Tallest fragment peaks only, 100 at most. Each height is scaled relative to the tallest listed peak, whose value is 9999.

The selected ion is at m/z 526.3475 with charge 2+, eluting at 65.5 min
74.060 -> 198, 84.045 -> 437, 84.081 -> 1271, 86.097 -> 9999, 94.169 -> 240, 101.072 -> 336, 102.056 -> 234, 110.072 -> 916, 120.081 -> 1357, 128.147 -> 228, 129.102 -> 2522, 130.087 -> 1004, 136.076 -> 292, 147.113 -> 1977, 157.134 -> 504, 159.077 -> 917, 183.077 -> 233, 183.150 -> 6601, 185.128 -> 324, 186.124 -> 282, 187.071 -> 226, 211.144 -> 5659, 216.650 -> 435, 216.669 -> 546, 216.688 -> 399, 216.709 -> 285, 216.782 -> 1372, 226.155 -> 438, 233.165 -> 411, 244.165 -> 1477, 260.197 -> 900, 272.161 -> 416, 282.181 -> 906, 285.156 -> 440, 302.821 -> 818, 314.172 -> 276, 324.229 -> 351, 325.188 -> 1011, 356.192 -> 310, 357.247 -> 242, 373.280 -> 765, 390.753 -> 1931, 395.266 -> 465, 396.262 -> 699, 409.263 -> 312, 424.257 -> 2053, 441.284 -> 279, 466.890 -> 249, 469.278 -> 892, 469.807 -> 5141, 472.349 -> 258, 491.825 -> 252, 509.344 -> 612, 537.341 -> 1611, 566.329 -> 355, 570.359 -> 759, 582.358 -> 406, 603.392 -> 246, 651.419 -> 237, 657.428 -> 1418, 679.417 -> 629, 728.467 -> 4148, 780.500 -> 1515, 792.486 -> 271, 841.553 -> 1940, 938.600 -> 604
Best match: LPLAGQVLLK (99%)
Molecular formula: C50H90N12O12
Calculated monoisotopic mass: 1050.6801 Da
Precursor mass error: +0.3 ppm
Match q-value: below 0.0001
Species: Mus musculus
Neutral mass: 1050.680 Da
Assignments:
147.113: y1+
260.197: y2+
373.280: y3+
472.349: y4+
657.428: y6+
728.467: y7+
841.553: y8+
938.600: y9+
469.807: y9++
211.144: b2+
324.229: b3+
395.266: b4+
679.417: b7+
129.102: y1-H2O+
130.087: y1-NH3+
183.150: a2+
651.419: a7+
157.134: LA-CO internal
185.128: LA internal
282.181: PLA internal
285.156: GQV internal
356.192: AGQV internal
566.329: PLAGQV internal
84.045: Imm-Q-NH3
84.081: Imm-K-NH3
86.097: Imm-L/I
101.072: Imm-Q

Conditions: The biological source of the sample is Mus musculus. The study asks which proteins bind ARAF in NRAS-mutated mouse melanoma cells. Endogenous ARAF was immunoprecipitated from ARAF-only cells (BRAF and CRAF double knockout, 5 replicates) and from control cells with shRNA knockdown of ARAF (4 replicates). The immune complexes were compared by label-free quantitative LC-MS/MS. Experimental condition: strain: NRAS-mutated mouse melanoma cells; material: cultured melanoma cells; medium: HAM F-12 with 10% fetal bovine serum; extract: anti-ARAF immunoprecipitation, on-bead tryptic digest. Peptides were generated by digestion with trypsin. Mass spectrometer Q Exactive HF-X, fragmentation HCD.